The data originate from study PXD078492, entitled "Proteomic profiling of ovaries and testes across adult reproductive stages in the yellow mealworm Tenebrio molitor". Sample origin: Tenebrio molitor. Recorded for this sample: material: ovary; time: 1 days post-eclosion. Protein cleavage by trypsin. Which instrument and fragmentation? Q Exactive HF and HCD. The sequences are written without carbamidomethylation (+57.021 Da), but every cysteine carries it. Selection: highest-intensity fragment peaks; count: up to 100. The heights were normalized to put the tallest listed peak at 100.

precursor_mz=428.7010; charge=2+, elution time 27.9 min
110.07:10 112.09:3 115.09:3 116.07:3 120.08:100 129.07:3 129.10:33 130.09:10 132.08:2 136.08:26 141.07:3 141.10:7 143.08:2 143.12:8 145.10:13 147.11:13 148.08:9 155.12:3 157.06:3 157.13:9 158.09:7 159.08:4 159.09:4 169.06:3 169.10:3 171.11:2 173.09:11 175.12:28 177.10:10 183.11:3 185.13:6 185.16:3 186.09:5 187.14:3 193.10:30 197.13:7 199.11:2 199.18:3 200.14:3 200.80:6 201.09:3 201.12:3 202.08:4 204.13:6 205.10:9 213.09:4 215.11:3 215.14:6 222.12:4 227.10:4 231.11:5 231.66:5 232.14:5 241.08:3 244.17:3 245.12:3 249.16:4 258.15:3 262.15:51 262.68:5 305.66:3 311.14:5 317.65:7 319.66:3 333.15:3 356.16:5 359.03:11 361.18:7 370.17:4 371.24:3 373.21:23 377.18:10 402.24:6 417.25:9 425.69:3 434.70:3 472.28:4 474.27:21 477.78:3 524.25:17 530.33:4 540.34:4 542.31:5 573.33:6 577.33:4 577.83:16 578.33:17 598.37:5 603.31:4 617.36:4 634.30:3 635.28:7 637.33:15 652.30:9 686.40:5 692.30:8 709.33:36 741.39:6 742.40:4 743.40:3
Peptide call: FGQFDSR
Certainty: confident, 99%
Molecular formula: C38H53N11O12 | Precursor mass error: -0.1 ppm | Intensity explained: 36% | Precursor neutral mass: 855.387 Da | Stretches of unproven order: none
Ion assignments:
* 112.09 = R-NH3 immonium
* 120.08 = F immonium
* 158.09 = y1-NH3
* 175.12 = y1
* 177.10 = a2
* 205.10 = b2
* 245.12 = y2-NH3
* 262.15 = y2
* 317.65 = y5-H2O++
* 333.15 = b3
* 377.18 = y3
* 524.25 = y4
* 635.28 = y5-NH3
* 652.30 = y5
* 692.30 = y6-NH3
* 709.33 = y6